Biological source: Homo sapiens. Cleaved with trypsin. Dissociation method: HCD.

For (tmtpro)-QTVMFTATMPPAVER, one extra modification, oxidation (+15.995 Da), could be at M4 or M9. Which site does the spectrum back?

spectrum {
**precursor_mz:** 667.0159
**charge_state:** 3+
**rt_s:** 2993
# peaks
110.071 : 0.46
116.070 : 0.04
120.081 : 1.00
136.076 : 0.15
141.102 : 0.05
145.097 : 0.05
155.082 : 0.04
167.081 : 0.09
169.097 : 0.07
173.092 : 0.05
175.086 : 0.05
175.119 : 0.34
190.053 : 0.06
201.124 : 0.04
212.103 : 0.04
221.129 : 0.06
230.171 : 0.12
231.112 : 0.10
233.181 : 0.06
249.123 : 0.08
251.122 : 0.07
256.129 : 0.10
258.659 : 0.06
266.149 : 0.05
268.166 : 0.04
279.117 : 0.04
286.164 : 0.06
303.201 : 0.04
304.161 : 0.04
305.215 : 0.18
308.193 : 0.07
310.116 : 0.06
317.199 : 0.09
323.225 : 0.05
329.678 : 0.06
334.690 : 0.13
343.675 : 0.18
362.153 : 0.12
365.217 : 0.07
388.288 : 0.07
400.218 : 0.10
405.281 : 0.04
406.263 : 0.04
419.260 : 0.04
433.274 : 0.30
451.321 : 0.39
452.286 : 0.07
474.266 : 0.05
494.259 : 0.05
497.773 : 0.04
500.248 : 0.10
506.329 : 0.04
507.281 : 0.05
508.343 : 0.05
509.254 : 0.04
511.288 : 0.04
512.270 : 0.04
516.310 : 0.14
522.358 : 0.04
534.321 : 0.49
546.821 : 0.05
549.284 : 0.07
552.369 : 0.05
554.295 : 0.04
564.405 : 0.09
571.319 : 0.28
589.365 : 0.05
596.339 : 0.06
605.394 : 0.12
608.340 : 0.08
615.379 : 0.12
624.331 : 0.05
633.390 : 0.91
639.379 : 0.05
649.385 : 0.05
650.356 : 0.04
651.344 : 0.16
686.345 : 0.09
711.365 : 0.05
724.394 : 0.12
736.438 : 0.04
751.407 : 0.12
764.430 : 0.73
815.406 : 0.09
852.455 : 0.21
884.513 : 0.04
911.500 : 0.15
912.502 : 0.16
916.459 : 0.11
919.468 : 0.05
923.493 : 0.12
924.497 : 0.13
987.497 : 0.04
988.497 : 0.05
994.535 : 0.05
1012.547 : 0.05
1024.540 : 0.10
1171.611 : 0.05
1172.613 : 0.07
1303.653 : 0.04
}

Localization to M9 is in line with b4 at 764.430, b5 at 911.500 and y8 at 916.459; localization to M4 is not. Modified at M9: (tmtpro)-QTVMFTATM(ox)PPAVER.

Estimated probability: 99%
Ion assignments: 120.08 F immonium; 141.10 internal PA-CO; 145.10 internal TA-CO; 155.08 internal TA-H2O; 169.10 internal PA; 173.09 internal TA; 175.12 y1; 201.12 internal TV; 221.13 internal FT-CO; 231.11 internal FT-H2O; 249.12 internal FT; 251.12 internal MF-CO; 266.15 internal PPA; 268.17 internal PAV; 279.12 internal MF; 286.16 y5²⁺; 304.16 y2; 305.22 tag ion; 334.69 y6²⁺; 365.22 internal PPAV; 405.28 a1; 433.27 b1; 474.27 y4; 494.26 internal PPAVE; 506.33 a2; 516.31 b2-H2O; 534.32 b2; 554.30 y5-NH3; 571.32 y5; 605.39 a3; 615.38 b3-H2O; 633.39 b3; 650.36 y6-H2O; 651.34 y6-NH3; 736.44 a4; 751.41 y7-CH4SO; 764.43 b4; 815.41 y7; 852.46 y8-CH4SO; 911.50 b5; 912.50 b5 13C; 916.46 y8; 923.49 y9-CH4SO; 924.50 y9-CH4SO 13C; 987.50 y9; 988.50 y9 13C; 994.54 b6-H2O; 1012.55 b6; 1024.54 y10-CH4SO; 1171.61 y11-CH4SO; 1172.61 y11-CH4SO 13C